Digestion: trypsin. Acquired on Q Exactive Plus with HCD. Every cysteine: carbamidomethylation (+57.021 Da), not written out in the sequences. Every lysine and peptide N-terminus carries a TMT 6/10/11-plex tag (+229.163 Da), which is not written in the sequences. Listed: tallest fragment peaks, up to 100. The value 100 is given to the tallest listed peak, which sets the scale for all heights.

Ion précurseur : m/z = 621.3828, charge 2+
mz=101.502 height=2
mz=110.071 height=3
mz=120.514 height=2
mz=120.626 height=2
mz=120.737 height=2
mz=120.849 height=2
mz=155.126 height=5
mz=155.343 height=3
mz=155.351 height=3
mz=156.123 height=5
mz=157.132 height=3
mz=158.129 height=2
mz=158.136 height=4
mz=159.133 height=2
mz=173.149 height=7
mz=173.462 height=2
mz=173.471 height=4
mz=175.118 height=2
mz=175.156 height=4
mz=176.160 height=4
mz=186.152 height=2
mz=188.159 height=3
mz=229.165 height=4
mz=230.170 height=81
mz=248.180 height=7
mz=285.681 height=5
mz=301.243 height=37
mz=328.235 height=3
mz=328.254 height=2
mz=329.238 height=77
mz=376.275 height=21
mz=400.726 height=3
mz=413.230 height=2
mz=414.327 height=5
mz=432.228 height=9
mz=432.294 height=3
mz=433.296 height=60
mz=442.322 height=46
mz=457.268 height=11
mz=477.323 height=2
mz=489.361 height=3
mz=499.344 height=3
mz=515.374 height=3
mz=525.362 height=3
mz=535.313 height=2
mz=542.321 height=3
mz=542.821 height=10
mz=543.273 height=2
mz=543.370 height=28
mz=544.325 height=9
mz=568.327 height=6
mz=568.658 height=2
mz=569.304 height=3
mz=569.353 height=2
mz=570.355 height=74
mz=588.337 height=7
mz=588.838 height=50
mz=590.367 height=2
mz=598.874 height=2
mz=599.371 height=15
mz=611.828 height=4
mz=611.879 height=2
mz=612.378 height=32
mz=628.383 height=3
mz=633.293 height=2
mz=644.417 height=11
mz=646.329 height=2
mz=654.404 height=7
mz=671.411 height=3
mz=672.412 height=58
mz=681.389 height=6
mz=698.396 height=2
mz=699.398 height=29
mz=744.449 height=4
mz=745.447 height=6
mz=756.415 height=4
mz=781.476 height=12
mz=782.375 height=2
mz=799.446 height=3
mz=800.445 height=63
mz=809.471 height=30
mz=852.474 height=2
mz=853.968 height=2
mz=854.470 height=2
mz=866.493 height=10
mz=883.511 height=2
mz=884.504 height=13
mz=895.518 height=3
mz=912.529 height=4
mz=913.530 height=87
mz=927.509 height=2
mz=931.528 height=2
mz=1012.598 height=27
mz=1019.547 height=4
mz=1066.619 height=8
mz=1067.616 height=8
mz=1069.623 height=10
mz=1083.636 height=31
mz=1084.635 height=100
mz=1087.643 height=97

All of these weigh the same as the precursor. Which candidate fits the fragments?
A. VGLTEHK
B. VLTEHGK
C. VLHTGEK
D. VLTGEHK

Answer: B
b and y ions matched: 6 for A, 14 for B, 8 for C and 10 for D.

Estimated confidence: 99%
Fragment matches: 110.071 -> Imm-H, 230.170 -> cleaved tag, 301.243 -> a1+, 329.238 -> b1+, 376.275 -> y1+, 400.726 -> y5++, 414.327 -> a2+, 433.296 -> y2+, 442.322 -> b2+, 457.268 -> y6++, 515.374 -> a3+, 525.362 -> b3-H2O+, 543.370 -> b3+, 570.355 -> y3+, 612.378 -> p-H2O++, 644.417 -> a4+, 654.404 -> b4-H2O+, 672.412 -> b4+, 681.389 -> y4-H2O+, 699.398 -> y4+, 781.476 -> a5+, 800.445 -> y5+, 809.471 -> b5+, 866.493 -> b6+, 895.518 -> y6-H2O+, 913.530 -> y6+